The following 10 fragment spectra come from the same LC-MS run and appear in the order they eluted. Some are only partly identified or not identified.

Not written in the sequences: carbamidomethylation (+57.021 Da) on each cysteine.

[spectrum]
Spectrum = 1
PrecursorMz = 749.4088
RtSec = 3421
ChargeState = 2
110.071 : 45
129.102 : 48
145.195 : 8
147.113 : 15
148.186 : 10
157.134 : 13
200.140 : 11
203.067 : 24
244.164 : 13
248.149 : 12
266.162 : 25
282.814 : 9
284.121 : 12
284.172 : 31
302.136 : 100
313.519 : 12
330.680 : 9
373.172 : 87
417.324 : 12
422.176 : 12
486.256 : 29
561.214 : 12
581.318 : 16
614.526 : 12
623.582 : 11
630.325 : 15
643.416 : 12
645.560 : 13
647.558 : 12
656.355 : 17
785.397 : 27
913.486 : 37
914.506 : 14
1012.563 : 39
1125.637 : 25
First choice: SDVAIVKEGW[Oxidation]LHK [leaning]
Precursor neutral mass: 1496.803 Da
Identified fragments:
110.071	imm H
129.102	y1-H2O
147.113	y1
203.067	b2
266.162	y2-H2O
284.121	b3-H2O
284.172	y2
302.136	b3
373.172	b4
486.256	b5
581.318	y4-H2O
656.355	y5
785.397	y6
913.486	y7
1012.563	y8
1125.637	y9

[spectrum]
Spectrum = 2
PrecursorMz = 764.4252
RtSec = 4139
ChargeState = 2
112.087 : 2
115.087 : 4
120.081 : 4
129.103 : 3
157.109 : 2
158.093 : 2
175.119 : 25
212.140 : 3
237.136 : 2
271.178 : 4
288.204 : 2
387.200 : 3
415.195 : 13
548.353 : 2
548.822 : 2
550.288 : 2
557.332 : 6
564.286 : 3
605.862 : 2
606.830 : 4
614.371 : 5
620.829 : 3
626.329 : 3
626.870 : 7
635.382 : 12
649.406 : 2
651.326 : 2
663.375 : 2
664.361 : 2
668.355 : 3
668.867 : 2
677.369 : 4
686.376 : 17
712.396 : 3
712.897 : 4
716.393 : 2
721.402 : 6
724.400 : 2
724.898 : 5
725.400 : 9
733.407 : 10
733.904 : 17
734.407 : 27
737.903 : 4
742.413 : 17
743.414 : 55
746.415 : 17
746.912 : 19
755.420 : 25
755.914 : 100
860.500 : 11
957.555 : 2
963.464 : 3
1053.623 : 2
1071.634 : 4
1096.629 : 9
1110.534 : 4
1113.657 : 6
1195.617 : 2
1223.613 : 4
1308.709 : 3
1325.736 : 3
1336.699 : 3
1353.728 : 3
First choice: [Formyl]-TERPRPNTFIIR [leaning] or T[Formyl]ERPRPNTFIIR [doubtful]
The peaks do not settle the modification site.
Organism: Homo sapiens
Precursor neutral mass: 1526.836 Da
Identified fragments (first sequence):
112.087	imm R-NH3
120.081	imm F
157.109	y1-H2O
158.093	y1-NH3
175.119	y1
271.178	y2-NH3
288.204	y2
387.200	a3
415.195	b3
548.353	y4
548.822	y9-NH3^2
557.332	y9^2
564.286	b9^2
620.829	b10^2
626.870	y10-NH3^2
635.382	y10^2
649.406	y5
651.326	b5-NH3
668.355	b5
677.369	b11^2
746.415	y6-NH3
755.420	precursor-H2O^2
755.914	precursor-NH3^2
860.500	y7
963.464	b8-NH3
1096.629	y9-NH3
1110.534	b9-NH3
1113.657	y9
1223.613	b10-NH3
1325.736	a11
1336.699	b11-NH3
1353.728	b11

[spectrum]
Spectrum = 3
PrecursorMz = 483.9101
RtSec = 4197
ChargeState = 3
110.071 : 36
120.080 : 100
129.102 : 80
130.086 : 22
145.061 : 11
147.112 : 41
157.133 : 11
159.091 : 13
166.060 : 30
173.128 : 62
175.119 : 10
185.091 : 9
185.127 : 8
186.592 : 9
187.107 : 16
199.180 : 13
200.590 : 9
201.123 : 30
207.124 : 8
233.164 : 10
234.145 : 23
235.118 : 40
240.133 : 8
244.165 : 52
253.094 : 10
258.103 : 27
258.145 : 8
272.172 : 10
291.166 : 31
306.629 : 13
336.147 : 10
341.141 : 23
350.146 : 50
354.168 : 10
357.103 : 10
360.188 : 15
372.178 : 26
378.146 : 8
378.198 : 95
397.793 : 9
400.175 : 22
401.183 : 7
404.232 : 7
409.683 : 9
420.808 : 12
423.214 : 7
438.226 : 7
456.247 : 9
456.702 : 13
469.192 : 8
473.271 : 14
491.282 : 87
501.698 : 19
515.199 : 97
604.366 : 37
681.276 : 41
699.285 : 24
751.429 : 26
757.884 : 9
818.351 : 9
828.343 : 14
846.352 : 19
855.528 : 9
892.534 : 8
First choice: [Formyl]-HPHDPSFLLSGSK [leaning]
Precursor neutral mass: 1448.708 Da
Identified fragments:
110.071	imm H
120.080	imm F
129.102	y1-H2O
130.086	y1-NH3
145.061	internal SG
147.112	y1
166.060	b1
173.128	internal LS-CO
185.091	internal PS
200.590	b3^2
201.123	internal LS
234.145	y2
235.118	a2
240.133	internal LSG-H2O
253.094	internal HD
258.103	b4^2
258.145	internal LSG
291.166	y3
306.629	b5^2
341.141	b6-H2O^2
350.146	b6^2
360.188	y4-H2O
372.178	a3
378.198	y4
400.175	b3
473.271	y5-H2O
491.282	y5
515.199	b4
604.366	y6
681.276	b6-H2O
699.285	b6
751.429	y7
828.343	b7-H2O
846.352	b7

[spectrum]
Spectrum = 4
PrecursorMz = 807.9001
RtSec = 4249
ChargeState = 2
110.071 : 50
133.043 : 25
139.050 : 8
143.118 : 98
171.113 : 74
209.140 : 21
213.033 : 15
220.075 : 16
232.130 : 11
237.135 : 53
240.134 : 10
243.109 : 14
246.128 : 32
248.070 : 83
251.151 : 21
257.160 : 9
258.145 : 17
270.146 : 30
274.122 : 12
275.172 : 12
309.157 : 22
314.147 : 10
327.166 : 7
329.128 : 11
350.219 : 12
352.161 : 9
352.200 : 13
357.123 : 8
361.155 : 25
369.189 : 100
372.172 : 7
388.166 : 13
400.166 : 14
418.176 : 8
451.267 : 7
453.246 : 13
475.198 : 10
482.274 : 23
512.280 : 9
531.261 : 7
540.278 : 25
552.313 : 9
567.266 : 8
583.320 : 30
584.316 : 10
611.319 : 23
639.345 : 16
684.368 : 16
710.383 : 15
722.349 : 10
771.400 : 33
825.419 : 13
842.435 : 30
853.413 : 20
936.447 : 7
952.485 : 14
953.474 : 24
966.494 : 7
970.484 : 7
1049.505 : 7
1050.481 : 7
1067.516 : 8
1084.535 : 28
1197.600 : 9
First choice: AVSCLNQASTTLHVN [confident]
Theoretical neutral mass: 1613.7832 Da
Organism: Homo sapiens
Precursor neutral mass: 1613.786 Da
Peptide ends: one end was not made by the enzyme
Identified fragments:
110.071	imm H
133.043	imm C(cam)
143.118	a2
171.113	b2
209.140	internal HV-CO
220.075	internal SC-CO
232.130	y2
237.135	internal HV
240.134	b3-H2O
243.109	internal NQ
246.128	internal CL-CO
248.070	internal SC
251.151	internal LH
258.145	b3
274.122	internal CL
314.147	internal NQA
350.219	internal LHV
352.161	y3-NH3
352.200	internal TLH
361.155	internal SCL
369.189	y3
388.166	internal CLN
400.166	b4-H2O
418.176	b4
451.267	internal TLHV
453.246	internal TTLH
475.198	internal SCLN
482.274	y4
531.261	b5
583.320	y5
684.368	y6
771.400	y7
825.419	y8-NH3
842.435	y8
952.485	y9-H2O
953.474	y9-NH3
1067.516	y10-NH3
1084.535	y10

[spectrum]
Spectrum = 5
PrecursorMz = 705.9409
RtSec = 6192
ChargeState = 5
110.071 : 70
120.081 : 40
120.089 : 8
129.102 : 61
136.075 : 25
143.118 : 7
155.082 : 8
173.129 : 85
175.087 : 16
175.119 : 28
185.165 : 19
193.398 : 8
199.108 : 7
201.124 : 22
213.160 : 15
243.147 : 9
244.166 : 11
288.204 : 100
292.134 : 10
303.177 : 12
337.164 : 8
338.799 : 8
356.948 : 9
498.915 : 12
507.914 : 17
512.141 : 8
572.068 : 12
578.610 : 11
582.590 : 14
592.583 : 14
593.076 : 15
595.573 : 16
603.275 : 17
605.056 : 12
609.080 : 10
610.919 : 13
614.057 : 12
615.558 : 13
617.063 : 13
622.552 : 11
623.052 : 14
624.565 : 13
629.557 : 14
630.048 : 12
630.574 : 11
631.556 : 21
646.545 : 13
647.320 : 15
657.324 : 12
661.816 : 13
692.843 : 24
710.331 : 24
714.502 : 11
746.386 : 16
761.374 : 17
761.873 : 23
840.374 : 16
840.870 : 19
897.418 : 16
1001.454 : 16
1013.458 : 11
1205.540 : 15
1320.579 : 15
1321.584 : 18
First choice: TVNKVCFHPTEAHVLLSGSQDGFM[Dioxidation]KCFDLR [tentative]
Precursor neutral mass: 3524.668 Da
Identified fragments:
110.071	imm H
120.081	imm F
173.129	a2
175.119	y1
185.165	internal VL-CO
199.108	internal PT
201.124	b2
213.160	internal VL
243.147	internal NK
288.204	y2
292.134	internal M[Dioxidation]K
507.914	b13^3
603.275	y9^2
657.324	b11^2
692.843	b12^2
710.331	y5
761.374	b13^2
761.873	b13^2 M+1
840.374	y14^2
840.870	y14^2 M+1
1001.454	y7
1205.540	y9
1320.579	y10
1321.584	y10 M+1

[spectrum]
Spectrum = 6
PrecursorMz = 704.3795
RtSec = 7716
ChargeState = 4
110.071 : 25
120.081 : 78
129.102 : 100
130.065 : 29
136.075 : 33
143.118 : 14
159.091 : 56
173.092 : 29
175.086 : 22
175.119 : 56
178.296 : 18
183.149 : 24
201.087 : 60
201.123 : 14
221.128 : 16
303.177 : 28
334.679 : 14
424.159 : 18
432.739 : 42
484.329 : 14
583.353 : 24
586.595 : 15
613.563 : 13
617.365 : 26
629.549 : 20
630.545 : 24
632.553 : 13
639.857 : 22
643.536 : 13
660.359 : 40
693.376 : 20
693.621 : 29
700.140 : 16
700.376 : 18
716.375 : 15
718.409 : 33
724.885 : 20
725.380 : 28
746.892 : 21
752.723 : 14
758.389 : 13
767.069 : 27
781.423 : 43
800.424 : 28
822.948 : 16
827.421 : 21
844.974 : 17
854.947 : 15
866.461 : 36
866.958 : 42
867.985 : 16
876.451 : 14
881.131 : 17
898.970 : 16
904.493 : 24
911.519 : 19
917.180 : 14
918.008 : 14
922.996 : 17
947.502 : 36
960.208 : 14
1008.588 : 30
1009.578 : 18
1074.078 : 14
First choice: [Formyl]-TERPRPNTFIIRCLQWTTVIER [doubtful]
Precursor neutral mass: 2813.489 Da
Identified fragments:
120.081	imm F
159.091	imm W
175.119	y1
334.679	b5^2
617.365	y5
639.857	y20^4
718.409	y6
767.069	b18^3
904.493	y7
918.008	y14^2
947.502	b15-NH3^2
1074.078	y17^2

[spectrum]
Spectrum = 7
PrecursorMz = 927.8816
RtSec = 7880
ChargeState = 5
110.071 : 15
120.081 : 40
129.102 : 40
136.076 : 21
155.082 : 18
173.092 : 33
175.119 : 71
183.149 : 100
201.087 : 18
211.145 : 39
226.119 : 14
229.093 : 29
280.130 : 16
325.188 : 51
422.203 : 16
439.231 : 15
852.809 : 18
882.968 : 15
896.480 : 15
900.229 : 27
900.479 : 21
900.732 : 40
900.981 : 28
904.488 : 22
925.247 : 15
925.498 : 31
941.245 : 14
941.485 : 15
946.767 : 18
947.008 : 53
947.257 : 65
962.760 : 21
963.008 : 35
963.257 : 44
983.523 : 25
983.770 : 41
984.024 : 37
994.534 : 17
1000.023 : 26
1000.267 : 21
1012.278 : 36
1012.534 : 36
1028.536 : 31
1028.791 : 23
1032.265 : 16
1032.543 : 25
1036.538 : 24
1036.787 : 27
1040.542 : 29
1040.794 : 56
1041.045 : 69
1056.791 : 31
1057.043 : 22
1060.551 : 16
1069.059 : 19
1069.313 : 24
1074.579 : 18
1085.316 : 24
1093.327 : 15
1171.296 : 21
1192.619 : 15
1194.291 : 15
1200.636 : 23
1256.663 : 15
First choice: EAPLNNFSVAQCQLM[Oxidation]KTERPRPNTFIIRCLQWTTVIER at M+2 [doubtful] or EAPLNNFSVAQCQLM[Oxidation]KTERPRPN[Deamidated]TFIIRCLQWTTVIER at M+1 [doubtful] or EAPLN[Deamidated]NFSVAQCQLM[Oxidation]KTERPRPNTFIIRCLQWTTVIER at M+1 [doubtful] or EAPLNN[Deamidated]FSVAQCQLM[Oxidation]KTERPRPNTFIIRCLQWTTVIER at M+1 [doubtful]
A deamidated peptide is hard to tell from a heavier isotope of the unmodified one.
Precursor neutral mass: 4634.372 Da (M+2 peak)
Identified fragments (first sequence):
120.081	imm F
173.092	a2
175.119	y1
201.087	b2
280.130	b3-H2O
852.809	y20^3
904.488	y7
1032.543	y8
1200.636	y19^2

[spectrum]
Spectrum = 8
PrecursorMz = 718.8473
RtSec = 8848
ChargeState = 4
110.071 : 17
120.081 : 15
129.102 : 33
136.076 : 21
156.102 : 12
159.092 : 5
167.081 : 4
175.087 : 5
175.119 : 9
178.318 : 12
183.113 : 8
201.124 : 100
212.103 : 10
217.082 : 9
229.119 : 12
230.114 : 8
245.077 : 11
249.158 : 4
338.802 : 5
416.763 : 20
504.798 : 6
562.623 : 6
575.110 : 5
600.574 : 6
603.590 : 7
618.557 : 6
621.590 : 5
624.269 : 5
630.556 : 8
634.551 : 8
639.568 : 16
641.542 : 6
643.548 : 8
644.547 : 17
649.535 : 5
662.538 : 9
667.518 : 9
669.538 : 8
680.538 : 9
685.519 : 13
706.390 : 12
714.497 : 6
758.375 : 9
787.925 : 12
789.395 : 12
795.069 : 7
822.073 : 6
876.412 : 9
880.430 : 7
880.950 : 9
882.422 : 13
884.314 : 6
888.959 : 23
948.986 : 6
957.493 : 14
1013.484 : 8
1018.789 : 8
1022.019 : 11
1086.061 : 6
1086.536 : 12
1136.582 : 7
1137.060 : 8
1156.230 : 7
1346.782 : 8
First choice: DIDEQTQEHW[Oxidation]YTSYIDLLQRFR [tentative]
Precursor neutral mass: 2871.360 Da
Identified fragments:
110.071	imm H
120.081	imm F
136.076	imm Y
159.092	imm W
175.119	y1
201.124	a2
212.103	internal QT-H2O
217.082	internal DE-CO
229.119	b2
230.114	internal QT
245.077	internal DE
416.763	y6^2
706.390	y11^2
787.925	y12^2
888.959	y13^2
948.986	y14-NH3^2
957.493	y14^2
1022.019	y15^2
1136.582	y17^2

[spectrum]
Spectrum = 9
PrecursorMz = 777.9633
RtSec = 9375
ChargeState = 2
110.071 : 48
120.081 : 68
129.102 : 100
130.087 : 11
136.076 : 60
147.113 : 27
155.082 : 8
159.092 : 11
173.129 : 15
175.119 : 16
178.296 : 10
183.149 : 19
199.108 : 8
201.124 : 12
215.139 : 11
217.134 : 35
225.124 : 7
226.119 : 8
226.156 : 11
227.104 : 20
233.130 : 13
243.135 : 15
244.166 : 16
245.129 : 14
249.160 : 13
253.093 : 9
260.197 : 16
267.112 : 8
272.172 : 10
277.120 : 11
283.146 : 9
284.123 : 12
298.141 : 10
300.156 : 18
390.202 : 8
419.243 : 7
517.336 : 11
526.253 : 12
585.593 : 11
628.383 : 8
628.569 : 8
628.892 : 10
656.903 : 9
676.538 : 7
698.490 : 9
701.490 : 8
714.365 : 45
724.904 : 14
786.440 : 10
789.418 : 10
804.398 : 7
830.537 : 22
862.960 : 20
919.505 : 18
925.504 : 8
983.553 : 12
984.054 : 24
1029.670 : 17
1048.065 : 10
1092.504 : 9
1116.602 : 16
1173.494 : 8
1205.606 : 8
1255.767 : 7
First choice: [Formyl]-TLGPEAKSLLSGLLK [fairly confident]
Theoretical neutral mass: 1553.9029 Da
Organism: Homo sapiens
Precursor neutral mass: 1553.912 Da
Identified fragments:
129.102	y1-H2O
130.087	y1-NH3
147.113	y1
215.139	a2
225.124	b2-H2O
243.135	b2
260.197	y2
300.156	b3
517.336	y5
526.253	b5
628.383	y12^2
656.903	y13^2
830.537	y8
925.504	b9
1029.670	y10
1255.767	y12

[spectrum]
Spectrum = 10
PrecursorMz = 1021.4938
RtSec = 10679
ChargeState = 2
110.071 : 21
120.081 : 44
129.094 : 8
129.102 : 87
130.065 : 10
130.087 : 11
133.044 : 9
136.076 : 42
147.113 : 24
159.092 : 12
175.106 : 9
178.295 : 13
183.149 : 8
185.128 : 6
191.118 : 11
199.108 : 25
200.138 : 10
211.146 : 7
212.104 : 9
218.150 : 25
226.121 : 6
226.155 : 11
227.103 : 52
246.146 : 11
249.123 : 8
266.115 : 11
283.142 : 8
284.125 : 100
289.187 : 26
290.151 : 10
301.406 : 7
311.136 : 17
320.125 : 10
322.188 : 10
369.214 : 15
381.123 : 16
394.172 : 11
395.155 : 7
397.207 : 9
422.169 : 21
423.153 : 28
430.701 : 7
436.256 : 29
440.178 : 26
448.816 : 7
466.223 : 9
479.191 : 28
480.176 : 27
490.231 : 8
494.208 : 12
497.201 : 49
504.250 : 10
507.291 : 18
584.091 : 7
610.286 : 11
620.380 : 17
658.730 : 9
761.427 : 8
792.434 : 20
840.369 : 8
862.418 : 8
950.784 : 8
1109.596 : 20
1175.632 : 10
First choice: [Formyl]-ANPEGLCYGLFGDLAFAAK [leaning]
Precursor neutral mass: 2040.973 Da
Identified fragments:
120.081	imm F
129.102	y1-H2O
130.087	y1-NH3
133.044	imm C(cam)
136.076	imm Y
147.113	y1
185.128	internal LA
199.108	internal PE-CO
200.138	y2-H2O
212.104	internal NP
218.150	y2
227.103	internal PE
266.115	internal PEG-H2O
283.142	a3
284.125	internal PEG
289.187	y3
290.151	internal AFA
311.136	b3
320.125	internal FGD
381.123	internal CYG
397.207	internal PEGL
422.169	b4-H2O
423.153	b4-NH3
436.256	y4
440.178	b4
479.191	b5-H2O
480.176	b5-NH3
494.208	internal GLCY
497.201	b5
507.291	y5
610.286	b6
620.380	y6
792.434	y8
1109.596	y11

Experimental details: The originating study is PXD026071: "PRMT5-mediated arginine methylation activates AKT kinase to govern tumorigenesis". This sample is of Homo sapiens origin. Sample details: strain: HEK293T; material: cells; genotype: HA-AKT1 overexpression; time: 48 h post transfection; extract: HA immunoprecipitation, AKT1 gel band. Peptides were generated by digestion with trypsin. Data were collected with HCD fragmentation on Orbitrap Fusion Lumos.